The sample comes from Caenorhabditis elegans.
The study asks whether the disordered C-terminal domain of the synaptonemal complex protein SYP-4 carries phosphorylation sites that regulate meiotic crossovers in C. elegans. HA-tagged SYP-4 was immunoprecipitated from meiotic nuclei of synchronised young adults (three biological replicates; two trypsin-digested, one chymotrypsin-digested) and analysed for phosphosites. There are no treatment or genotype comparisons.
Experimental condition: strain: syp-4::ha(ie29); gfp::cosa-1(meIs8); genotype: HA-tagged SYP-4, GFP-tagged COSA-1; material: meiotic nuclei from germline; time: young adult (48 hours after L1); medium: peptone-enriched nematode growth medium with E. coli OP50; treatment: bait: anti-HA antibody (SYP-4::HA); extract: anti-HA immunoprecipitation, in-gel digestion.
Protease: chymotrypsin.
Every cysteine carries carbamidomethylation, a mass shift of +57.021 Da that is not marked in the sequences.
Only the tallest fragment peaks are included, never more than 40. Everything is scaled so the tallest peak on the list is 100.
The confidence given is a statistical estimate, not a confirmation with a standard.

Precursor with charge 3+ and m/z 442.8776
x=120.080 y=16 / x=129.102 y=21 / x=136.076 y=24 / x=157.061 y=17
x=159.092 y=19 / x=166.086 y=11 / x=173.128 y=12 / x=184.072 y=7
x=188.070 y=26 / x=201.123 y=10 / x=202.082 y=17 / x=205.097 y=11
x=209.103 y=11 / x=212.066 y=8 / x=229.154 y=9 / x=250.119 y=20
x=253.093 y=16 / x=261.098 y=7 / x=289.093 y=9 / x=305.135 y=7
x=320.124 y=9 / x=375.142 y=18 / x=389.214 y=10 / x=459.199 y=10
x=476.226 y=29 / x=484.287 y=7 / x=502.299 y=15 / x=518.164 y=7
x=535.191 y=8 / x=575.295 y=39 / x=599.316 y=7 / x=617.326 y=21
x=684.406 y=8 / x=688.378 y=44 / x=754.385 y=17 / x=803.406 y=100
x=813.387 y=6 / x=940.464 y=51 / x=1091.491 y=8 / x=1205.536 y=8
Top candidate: SNNAHDIVRDW (prob. 99%)
PTMs: none | Molecular formula: C56H83N19O19 | Explained intensity: 53% | Bond coverage: 8 of 10 | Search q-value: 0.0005 | Observed mass: 1325.611 Da
Identified fragments:
x=120.080 y=16 n/a / x=129.102 y=21 n/a / x=136.076 y=24 n/a / x=157.061 y=17 n/a
x=159.092 y=19 Imm-W / x=166.086 y=11 n/a / x=173.128 y=12 n/a / x=184.072 y=7 b2-H2O
x=188.070 y=26 n/a / x=201.123 y=10 n/a / x=202.082 y=17 b2 / x=205.097 y=11 y1
x=209.103 y=11 AH internal / x=212.066 y=8 n/a / x=229.154 y=9 n/a / x=250.119 y=20 n/a
x=253.093 y=16 HD internal / x=261.098 y=7 n/a / x=289.093 y=9 n/a / x=305.135 y=7 n/a
x=320.124 y=9 y2 / x=375.142 y=18 n/a / x=389.214 y=10 n/a / x=459.199 y=10 y3-NH3
x=476.226 y=29 y3 / x=484.287 y=7 DIVR internal / x=502.299 y=15 n/a / x=518.164 y=7 n/a
x=535.191 y=8 n/a / x=575.295 y=39 y4 / x=599.316 y=7 n/a / x=617.326 y=21 n/a
x=684.406 y=8 n/a / x=688.378 y=44 y5 / x=754.385 y=17 n/a / x=803.406 y=100 y6
x=813.387 y=6 n/a / x=940.464 y=51 y7 / x=1091.491 y=8 n/a / x=1205.536 y=8 n/a